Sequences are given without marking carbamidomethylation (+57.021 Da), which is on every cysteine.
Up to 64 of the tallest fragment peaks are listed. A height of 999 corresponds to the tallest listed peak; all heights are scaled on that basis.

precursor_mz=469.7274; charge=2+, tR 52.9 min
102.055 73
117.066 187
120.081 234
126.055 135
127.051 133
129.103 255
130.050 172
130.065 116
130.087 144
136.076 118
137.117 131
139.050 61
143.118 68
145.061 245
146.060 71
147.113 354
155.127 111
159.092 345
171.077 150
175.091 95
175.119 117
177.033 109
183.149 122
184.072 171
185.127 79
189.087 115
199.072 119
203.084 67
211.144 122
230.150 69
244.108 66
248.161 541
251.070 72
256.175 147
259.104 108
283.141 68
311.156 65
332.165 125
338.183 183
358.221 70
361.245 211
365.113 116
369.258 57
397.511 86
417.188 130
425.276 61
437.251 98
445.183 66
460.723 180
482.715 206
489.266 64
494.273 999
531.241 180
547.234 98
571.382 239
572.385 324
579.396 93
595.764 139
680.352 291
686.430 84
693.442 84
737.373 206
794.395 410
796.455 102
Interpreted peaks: 175.119 y1 +R, 338.183 y2 +Y, 437.251 y3 +V, 494.273 y4 +G, 680.352 y5 +W, 737.373 y6 +G, 794.395 y7 +G, 145.061 b2 +GS, 259.104 b4 +GG, 445.183 b5 +W, 332.165 y5-NH3++, 127.051 b2-H2O, 184.072 b3-H2O, 117.066 a2, 417.188 a5, 460.723 prec-H2O++, 136.076 Y immonium, 159.092 W immonium
Shortlist: {"GSGGWGVYR": "99%"}
Modifications: none
Mass error: -0.4 ppm
Matched intensity: 40%
Bonds covered: 7 of 8
Observed mass: 937.440 Da

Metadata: The biological source of the sample is Homo sapiens. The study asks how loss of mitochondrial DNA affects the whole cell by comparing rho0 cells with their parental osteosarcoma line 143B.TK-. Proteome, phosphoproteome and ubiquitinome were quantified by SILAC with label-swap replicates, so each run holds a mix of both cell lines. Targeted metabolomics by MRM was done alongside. Conditions of this sample: material: cells; strain: 143B.TK- and its rho0 derivative (mixed); method: SILAC labelling, Q Exactive; silac mix: rho0 cells versus parental 143B.TK- cells. Peptides were produced with trypsin as the protease. Fragmentation type: HCD.